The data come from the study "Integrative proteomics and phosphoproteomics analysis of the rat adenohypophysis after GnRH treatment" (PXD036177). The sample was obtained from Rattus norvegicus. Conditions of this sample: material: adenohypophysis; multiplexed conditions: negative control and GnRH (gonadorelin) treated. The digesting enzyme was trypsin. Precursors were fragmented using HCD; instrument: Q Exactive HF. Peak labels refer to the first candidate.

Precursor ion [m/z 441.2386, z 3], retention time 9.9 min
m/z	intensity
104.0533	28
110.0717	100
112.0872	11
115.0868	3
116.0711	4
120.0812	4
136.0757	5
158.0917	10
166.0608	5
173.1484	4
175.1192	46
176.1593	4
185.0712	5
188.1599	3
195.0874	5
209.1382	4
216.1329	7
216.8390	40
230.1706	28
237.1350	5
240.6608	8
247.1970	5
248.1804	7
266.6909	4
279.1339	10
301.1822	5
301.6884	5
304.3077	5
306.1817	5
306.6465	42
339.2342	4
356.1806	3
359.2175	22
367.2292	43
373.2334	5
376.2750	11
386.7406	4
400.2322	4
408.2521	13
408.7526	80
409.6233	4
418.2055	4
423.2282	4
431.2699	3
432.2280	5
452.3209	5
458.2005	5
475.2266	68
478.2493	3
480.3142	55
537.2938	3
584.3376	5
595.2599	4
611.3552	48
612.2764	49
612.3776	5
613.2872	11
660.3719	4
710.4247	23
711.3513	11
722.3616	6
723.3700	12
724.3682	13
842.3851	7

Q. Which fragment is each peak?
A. imm M 104.0533, imm H 110.0717, imm R-NH3 112.0872, y(1)-NH3 158.0917, y(1) 175.1192, int HG 195.0874, int VH-CO 209.1382, cleaved tag 230.1706, int VH 237.1350, b(2)++ 240.6608, b(3)++ 306.1817, y(5)++ 306.6465, a(1) 339.2342, y(6)++ 356.1806, b(1) 367.2292, y(3) 418.2055, a(2) 452.3209, y(4)-NH3 458.2005, y(4) 475.2266, b(2) 480.3142, y(5)-NH3 595.2599, b(3) 611.3552, b(4) 710.4247, y(6) 711.3513

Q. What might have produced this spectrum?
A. [+229.1629]-HLMVHGNER
Certainty: very high, 99%

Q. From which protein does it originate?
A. Clathrin coat assembly protein AP180 (Snap91, Q05140), residues 84 to 92.

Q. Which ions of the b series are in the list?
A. b1, b2, b3 and b4.

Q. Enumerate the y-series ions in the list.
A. y1, y3, y4, y5 and y6.